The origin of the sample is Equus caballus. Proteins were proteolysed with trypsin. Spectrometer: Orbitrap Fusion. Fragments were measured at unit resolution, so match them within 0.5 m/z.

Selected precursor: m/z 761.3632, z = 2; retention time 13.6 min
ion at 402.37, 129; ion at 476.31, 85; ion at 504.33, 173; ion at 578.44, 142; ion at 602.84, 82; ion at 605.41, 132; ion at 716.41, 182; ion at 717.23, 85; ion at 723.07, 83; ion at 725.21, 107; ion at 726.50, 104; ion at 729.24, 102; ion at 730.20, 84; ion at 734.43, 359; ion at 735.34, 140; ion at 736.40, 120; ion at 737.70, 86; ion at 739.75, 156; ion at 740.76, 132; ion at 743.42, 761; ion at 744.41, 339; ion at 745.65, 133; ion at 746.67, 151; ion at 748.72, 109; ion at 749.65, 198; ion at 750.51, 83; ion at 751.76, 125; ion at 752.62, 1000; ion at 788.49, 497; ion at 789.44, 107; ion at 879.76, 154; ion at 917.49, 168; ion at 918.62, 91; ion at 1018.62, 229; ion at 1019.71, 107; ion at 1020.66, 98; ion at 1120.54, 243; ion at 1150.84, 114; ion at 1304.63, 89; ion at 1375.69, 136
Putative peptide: (-17.03)-QPSAHTEPSSDLAAK
Confidence in the match: secure, 99%
Modifications: cyclisation to pyroglutamate on the N-terminus
Elemental formula: C64H100N18O25
Intensity explained: 55%
Bond coverage: 7 of 14
Peak assignments:
mz,ion
402.37,y4
788.49,y8
917.49,y9
1018.62,y10
578.44,y11++
504.33,b5
605.41,b6
734.43,b7
1120.54,b11
1304.63,b13
1375.69,b14
716.41,b7-H2O
476.31,a5
752.62,parent-H2O++
717.23,b7-H2O 13C
735.34,b7 13C
789.44,y8 13C
918.62,y9 13C
1019.71,y10 13C